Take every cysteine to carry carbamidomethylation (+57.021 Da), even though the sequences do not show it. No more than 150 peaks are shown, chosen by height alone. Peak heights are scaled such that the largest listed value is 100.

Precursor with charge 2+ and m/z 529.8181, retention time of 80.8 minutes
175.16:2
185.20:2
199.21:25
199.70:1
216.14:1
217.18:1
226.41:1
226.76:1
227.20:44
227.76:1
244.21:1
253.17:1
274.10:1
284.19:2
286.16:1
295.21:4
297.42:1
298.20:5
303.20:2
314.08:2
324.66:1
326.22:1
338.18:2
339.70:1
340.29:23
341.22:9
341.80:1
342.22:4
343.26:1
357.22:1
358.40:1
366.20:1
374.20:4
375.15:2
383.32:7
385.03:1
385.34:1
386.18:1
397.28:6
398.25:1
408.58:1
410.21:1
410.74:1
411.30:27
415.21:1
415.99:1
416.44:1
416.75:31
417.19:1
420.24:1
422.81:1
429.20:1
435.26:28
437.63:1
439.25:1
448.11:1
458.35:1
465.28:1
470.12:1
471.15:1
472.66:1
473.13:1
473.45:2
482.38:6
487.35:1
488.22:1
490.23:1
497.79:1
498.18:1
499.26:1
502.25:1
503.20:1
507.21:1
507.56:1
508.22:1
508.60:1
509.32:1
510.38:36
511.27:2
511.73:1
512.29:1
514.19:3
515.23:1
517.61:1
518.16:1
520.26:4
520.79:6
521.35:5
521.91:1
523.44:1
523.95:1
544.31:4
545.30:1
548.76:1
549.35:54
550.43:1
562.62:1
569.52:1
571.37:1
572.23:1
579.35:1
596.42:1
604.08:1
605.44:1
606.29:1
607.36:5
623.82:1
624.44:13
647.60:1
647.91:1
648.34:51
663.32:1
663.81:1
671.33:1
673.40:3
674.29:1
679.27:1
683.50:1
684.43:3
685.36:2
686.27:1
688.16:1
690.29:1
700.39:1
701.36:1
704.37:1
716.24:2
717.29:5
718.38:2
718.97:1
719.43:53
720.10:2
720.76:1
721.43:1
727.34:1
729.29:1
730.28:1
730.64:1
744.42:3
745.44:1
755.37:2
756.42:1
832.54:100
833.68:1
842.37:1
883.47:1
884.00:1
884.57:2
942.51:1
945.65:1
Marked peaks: y3 +PYR = 435.26; y4 +N = 549.35; y5 +V = 648.34; y6 +A = 719.43; y7 +L = 832.54; y7++ = 416.75; b2 +LL = 227.20; b3 +L = 340.29; b4 +A = 411.30; b5 +V = 510.38; b6 +N = 624.44; b8 +PY = 884.57; b6-NH3 = 607.36; a2 = 199.21; a4 = 383.32; a5 = 482.38; parent-H2O++ = 520.79; b5 isotope = 511.27; y4 isotope = 550.43; y7 isotope = 833.68
Shortlist: {"LLLAVNPYR": "99%"}
Theoretical neutral mass: 1057.6284 Da; Error: -6.4 ppm; Intensity explained: 77%; Protein: Uncharacterized protein (AB1Y20_009519, A0AB34K4G8); Protein positions: 52-60

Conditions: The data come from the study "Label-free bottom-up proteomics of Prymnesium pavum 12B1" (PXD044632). The biological source of the sample is Prymnesium parvum. The sample was digested using trypsin. Note that the data were acquired on Orbitrap Fusion with CID fragmentation. Fragments were measured at unit resolution, so match them within 0.5 m/z.